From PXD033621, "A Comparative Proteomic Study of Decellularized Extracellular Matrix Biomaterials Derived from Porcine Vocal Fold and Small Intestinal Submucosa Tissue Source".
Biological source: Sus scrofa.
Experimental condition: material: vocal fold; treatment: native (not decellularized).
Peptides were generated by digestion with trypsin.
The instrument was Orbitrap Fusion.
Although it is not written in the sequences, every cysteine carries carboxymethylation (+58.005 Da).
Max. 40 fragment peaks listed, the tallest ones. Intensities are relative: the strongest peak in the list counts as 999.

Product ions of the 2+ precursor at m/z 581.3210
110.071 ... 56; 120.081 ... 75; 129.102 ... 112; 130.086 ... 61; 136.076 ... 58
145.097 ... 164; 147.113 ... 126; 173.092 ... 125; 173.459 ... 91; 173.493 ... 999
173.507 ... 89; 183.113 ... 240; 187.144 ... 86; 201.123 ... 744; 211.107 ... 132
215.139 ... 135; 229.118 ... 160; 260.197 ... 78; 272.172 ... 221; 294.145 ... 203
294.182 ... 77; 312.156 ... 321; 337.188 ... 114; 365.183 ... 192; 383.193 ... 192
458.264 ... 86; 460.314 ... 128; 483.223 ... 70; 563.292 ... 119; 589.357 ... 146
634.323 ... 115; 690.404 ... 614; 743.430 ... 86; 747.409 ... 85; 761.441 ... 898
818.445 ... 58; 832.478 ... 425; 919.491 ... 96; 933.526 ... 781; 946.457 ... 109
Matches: {"EVTAATESLLK": "firm, 99%"}
Mods: none
Matched intensity: 62%
Bond coverage: 8 of 10
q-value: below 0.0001
Observed mass: 1160.627 Da
Assigned peaks:
m/z 129.102: y1-18
m/z 130.086: y1-17
m/z 145.097: int. TA-28
m/z 147.113: y1
m/z 173.092: int. TA
m/z 201.123: a2
m/z 211.107: b2-18
m/z 229.118: b2
m/z 260.197: y2
m/z 312.156: b3-18
m/z 383.193: b4-18
m/z 458.264: y9-18(2+)
m/z 460.314: y4
m/z 589.357: y5
m/z 690.404: y6
m/z 743.430: y7-18
m/z 761.441: y7
m/z 832.478: y8
m/z 933.526: y9